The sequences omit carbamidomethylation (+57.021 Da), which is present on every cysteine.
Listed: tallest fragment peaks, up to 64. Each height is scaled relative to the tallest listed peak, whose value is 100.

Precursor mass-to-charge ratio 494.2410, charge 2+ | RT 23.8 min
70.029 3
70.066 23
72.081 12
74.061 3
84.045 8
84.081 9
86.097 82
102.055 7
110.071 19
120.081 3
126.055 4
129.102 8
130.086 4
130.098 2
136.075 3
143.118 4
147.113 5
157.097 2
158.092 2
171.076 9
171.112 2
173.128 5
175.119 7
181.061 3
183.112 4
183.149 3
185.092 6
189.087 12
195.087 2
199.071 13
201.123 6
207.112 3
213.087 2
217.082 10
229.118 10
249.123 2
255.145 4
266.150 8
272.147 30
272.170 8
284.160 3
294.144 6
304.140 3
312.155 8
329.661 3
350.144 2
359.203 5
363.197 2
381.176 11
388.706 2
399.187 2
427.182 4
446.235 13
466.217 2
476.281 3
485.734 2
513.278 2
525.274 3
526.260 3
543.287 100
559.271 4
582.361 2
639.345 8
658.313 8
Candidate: ESLDPSSPR
Reliability: 80%
Other contenders: DTLDPSSPR - 20%
Another sequence also explains some of the peaks.
Precursor neutral mass: 986.467 Da
Peak annotations, assuming the first: 70.066 [immonium P] | 84.045 [immonium E-H2O] | 86.097 [immonium L/I] | 102.055 [a1] | 157.097 [internal PS-CO] | 158.092 [y1-NH3] | 173.128 [internal SL-CO] | 175.119 [y1] | 183.112 [internal SL-H2O] | 185.092 [internal PS] | 189.087 [a2] | 199.071 [b2-H2O] | 201.123 [internal SL] | 213.087 [internal DP] | 217.082 [b2] | 229.118 [internal LD] | 255.145 [y2-NH3] | 272.147 [y5 2+] | 272.170 [y2] | 312.155 [b3-H2O] | 329.661 [y6 2+] | 359.203 [y3] | 427.182 [b4-H2O] | 446.235 [y4] | 525.274 [y5-H2O] | 526.260 [y5-NH3] | 543.287 [y5] | 658.313 [y6]

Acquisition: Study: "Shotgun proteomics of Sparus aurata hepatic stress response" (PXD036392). The sample was obtained from Sparus aurata. Recorded for this sample: material: liver; trial: hypoxia; time: 48 h. The peptides result from digestion with trypsin. The experiment used Q Exactive as its mass spectrometer.